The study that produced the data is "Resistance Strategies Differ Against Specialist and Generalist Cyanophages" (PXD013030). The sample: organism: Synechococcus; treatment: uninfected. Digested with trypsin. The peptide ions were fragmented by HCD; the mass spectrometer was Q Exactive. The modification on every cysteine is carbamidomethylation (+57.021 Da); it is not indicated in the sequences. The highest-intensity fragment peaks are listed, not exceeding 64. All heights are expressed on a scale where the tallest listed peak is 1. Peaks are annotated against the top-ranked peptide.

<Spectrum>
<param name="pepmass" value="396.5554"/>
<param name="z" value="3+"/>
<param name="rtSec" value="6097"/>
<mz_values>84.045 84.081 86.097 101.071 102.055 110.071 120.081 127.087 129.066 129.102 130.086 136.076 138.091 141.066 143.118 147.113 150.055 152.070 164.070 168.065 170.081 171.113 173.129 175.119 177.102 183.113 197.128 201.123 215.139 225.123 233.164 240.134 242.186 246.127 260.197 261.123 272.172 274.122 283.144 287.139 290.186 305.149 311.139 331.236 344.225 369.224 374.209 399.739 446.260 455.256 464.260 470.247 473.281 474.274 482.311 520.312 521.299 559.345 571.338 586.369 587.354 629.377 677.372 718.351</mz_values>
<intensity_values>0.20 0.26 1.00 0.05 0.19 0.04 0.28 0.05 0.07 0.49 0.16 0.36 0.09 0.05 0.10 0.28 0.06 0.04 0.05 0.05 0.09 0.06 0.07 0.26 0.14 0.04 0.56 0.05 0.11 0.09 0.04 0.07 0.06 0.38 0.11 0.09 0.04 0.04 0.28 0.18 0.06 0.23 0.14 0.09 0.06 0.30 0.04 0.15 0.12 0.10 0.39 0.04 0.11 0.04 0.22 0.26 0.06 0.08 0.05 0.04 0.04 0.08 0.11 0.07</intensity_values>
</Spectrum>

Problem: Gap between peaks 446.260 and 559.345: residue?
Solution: Observed difference: 113.085. Matching residue: leucine or isoleucine (L/I). Residue mass: 113.084.

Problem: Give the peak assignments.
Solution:
147.113,y1
260.197,y2
331.236,y3
446.260,y4
559.345,y5
344.225,y6 2+
129.102,y1-H2O
130.086,y1-NH3
242.186,y2-H2O
399.739,y7-H2O 2+
464.260,y8-H2O 2+
521.299,y9-NH3 2+
225.123,b2-H2O
102.055,a1
215.139,a2
84.045,Imm-E-H2O
84.081,Imm-K-NH3
86.097,Imm-L/I

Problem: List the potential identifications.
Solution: ELEEKLDALK 99%

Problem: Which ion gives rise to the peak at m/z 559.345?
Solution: At m/z 559.345 the ion is y5, which denotes the last 5 residues (LDALK), charge 1+.

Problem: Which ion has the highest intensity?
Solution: m/z 86.097, ion Imm-L/I, the immonium ion of leucine or isoleucine.